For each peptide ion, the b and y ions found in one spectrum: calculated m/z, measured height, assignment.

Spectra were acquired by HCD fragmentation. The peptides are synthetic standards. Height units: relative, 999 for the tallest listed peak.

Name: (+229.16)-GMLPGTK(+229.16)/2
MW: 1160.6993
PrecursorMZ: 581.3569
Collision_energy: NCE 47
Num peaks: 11
287.192 609 b1
376.276 210 y1
418.232 999 b2
477.323 60 y2
531.316 300 b3
534.345 110 y3
628.369 10 b4
631.398 549 y4
685.390 30 b5
744.482 40 y5
786.438 10 b6

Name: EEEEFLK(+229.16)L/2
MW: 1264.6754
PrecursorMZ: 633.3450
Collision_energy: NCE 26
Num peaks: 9
259.092 450 b2
388.135 140 b3
489.360 999 y2
517.178 200 b4
602.444 759 y3
664.246 180 b5
749.512 649 y4
878.555 340 y5
1007.597 230 y6

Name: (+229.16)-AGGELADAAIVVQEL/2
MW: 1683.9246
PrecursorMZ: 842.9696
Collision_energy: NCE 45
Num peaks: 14
132.102 120 y1
301.207 100 b1
358.229 40 b2
415.250 70 b3
544.293 789 b4
657.377 509 b5
700.424 30 y6
728.414 160 b6
771.461 20 y7
843.441 999 b7
914.478 470 b8
957.525 80 y9
985.515 420 b9
1098.599 40 b10

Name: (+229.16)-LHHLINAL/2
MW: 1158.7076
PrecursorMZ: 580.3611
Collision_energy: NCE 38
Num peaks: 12
132.102 15 y1
203.139 46 y2
317.182 31 y3
343.254 138 b1
365.732 738 b4++
422.274 154 b5++
479.295 323 b6++
480.313 999 b2
514.814 92 b7++
617.372 492 b3
730.456 123 b4
843.540 15 b5

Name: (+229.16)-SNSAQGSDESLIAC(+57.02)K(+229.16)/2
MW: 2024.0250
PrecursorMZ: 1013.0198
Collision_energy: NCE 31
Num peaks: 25
317.202 220 b1
376.276 559 y1
431.245 200 b2
518.277 280 b3
536.306 659 y2
589.314 380 b4
607.344 999 y3
717.373 490 b5
720.428 380 y4
774.394 130 b6
833.512 140 y5
861.426 130 b7
920.544 240 y6
976.453 579 b8
1049.586 450 y7
1105.496 160 b9
1164.613 80 y8
1192.528 120 b10
1251.645 90 y9
1305.612 190 b11
1308.667 260 y10
1418.696 180 b12
1436.725 40 y11
1489.733 90 b13
1507.762 50 y12

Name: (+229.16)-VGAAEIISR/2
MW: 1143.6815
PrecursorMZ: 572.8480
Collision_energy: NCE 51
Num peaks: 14
175.119 799 y1
262.151 190 y2
329.239 290 b1
375.235 100 y3
386.260 320 b2
457.297 799 b3
488.319 180 y4
528.334 879 b4
617.362 30 y5
657.377 999 b5
688.399 20 y6
759.436 20 y7
770.461 60 b6
816.457 60 y8

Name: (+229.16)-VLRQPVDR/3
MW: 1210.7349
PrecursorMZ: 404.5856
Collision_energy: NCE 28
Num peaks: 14
175.119 565 y1
243.637 87 y4++
290.146 87 y2
299.716 348 b3++
329.239 87 b1
363.745 217 b4++
385.717 348 y6++
389.214 87 y3
442.259 43 y7++
442.323 87 b2
461.805 130 b6++
486.267 348 y4
519.319 999 b7++
614.326 130 y5

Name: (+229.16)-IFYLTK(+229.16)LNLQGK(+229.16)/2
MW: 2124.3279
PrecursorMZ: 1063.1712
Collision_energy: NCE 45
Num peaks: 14
343.254 999 b1
376.276 230 y1
433.297 320 y2
490.323 899 b2
561.356 120 y3
653.386 709 b3
674.440 120 y4
726.455 50 b8++
766.470 340 b4
788.483 110 y5
867.518 160 b5
901.567 100 y6
1224.776 60 b6
1337.860 50 b7

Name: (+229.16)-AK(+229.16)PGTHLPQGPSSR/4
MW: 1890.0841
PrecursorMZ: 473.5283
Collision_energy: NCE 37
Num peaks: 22
175.119 130 y1
223.622 20 y4++
262.151 20 y2
301.207 30 b1
316.162 10 y6++
329.736 90 b2++
349.183 20 y3
350.887 100 b6+++
364.688 280 y7++
406.773 110 b4++
446.236 140 y4
457.297 919 b5++
503.257 539 y5
525.827 999 b6++
582.369 110 b7++
631.316 280 y6
658.465 50 b2
728.369 749 y7
812.539 10 b4
841.453 20 y8
913.587 50 b5
1050.646 10 b6

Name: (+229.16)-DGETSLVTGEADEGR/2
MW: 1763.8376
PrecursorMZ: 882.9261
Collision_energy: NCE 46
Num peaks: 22
175.119 689 y1
232.140 809 y2
345.197 490 b1
361.183 999 y3
402.219 220 b2
476.210 90 y4
531.261 519 b3
547.247 180 y5
632.309 340 b4
676.290 40 y6
719.341 729 b5
733.311 70 y7
832.425 340 b6
834.359 70 y8
931.493 80 b7
933.427 40 y9
1032.541 20 b8
1046.511 30 y10
1089.562 10 b9
1133.543 30 y11
1234.591 20 y12
1420.655 40 y14

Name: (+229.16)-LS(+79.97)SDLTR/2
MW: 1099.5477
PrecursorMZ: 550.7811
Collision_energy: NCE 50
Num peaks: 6
175.119 999 y1
276.167 130 y2
343.254 220 b1
389.251 689 y3
591.310 50 y5
712.312 30 b4

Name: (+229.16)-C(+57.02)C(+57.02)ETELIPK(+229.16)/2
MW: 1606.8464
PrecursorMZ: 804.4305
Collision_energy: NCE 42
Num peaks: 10
376.276 250 y1
390.201 210 b1
473.328 999 y2
550.232 90 b2
586.413 50 y3
679.274 200 b3
780.322 170 b4
909.364 719 b5
1022.448 290 b6
1135.532 60 b7

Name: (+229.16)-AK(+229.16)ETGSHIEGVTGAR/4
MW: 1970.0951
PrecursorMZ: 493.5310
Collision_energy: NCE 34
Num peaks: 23
175.119 70 y1
303.178 60 y3
390.561 589 b7+++
394.258 40 b3++
401.725 30 y8++
404.225 180 y4
428.255 120 b8+++
444.781 10 b4++
470.254 30 y9++
471.270 330 b9+++
473.292 100 b5++
490.277 240 b10+++
516.808 909 b6++
523.300 30 b11+++
560.315 519 y6
575.989 30 b13+++
585.338 999 b7++
599.668 20 b14+++
641.880 20 b8++
689.358 549 y7
734.912 10 b10++
802.442 90 y8
1032.609 10 b6

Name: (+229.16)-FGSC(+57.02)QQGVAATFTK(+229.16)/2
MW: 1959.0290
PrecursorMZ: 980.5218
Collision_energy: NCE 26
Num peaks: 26
376.276 809 y1
377.239 519 b1
434.260 160 b2
477.323 639 y2
521.292 220 b3
624.392 490 y3
681.323 220 b4
725.440 609 y4
796.477 609 y5
809.381 390 b5
867.514 999 y6
937.440 589 b6
966.582 160 y7
994.461 240 b7
1023.604 639 y8
1093.530 729 b8
1151.662 270 y9
1164.567 450 b9
1235.604 400 b10
1279.721 130 y10
1336.652 290 b11
1439.751 110 y11
1483.720 150 b12
1526.783 60 y12
1583.805 240 y13
1584.768 370 b13